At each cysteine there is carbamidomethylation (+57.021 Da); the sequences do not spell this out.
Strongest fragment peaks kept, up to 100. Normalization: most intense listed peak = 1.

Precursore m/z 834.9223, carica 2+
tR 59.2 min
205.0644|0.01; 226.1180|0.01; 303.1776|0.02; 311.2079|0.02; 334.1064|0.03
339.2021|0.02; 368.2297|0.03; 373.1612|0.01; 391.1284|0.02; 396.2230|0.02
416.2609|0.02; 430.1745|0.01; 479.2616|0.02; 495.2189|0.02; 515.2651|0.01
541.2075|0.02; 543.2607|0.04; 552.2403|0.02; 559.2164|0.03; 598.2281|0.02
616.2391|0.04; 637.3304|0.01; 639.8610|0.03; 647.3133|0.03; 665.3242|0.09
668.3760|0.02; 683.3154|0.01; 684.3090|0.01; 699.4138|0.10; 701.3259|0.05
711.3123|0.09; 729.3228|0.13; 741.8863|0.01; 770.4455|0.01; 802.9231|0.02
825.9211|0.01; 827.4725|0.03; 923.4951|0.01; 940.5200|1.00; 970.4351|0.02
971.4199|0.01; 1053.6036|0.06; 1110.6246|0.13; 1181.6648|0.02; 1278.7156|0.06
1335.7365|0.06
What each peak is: 205.0644 [M[Oxidation]G internal]; 226.1180 [GPA internal]; 303.1776 [y(3)+]; 334.1064 [b(3)+]; 339.2021 [PAGI internal]; 391.1284 [b(4)+]; 416.2609 [y(4)+]; 495.2189 [b(6)-CH4SO+]; 541.2075 [b(6)-H2O+]; 552.2403 [b(7)-CH4SO+]; 559.2164 [b(6)+]; 598.2281 [b(7)-H2O+]; 616.2391 [b(7)+]; 639.8610 [y(14)++]; 665.3242 [b(8)-CH4SO+]; 668.3760 [y(15)++]; 699.4138 [y(7)+]; 701.3259 [a(8)+]; 711.3123 [b(8)-H2O+]; 729.3228 [b(8)+]; 741.8863 [y(16)++]; 770.4455 [y(8)+]; 802.9231 [precursor-CH4SO++]; 825.9211 [precursor-H2O++]; 827.4725 [y(9)+]; 923.4951 [y(10)-NH3+]; 940.5200 [y(10)+]; 970.4351 [b(11)+]; 1053.6036 [y(11)+]; 1110.6246 [y(12)+]; 1181.6648 [y(13)+]; 1278.7156 [y(14)+]; 1335.7365 [y(15)+]
Best candidate: GEM[Oxidation]GPAGIP[Oxidation]GAP[Oxidation]GLLGAR
Chance of being right: 75%
Other contenders: none in contention

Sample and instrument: The origin of the sample is Rattus norvegicus. Sample conditions: material: decellularized polycaprolactone fiber reinforced biotube. Peptides were produced with trypsin as the protease. Spectra were recorded on Orbitrap Fusion using HCD fragmentation.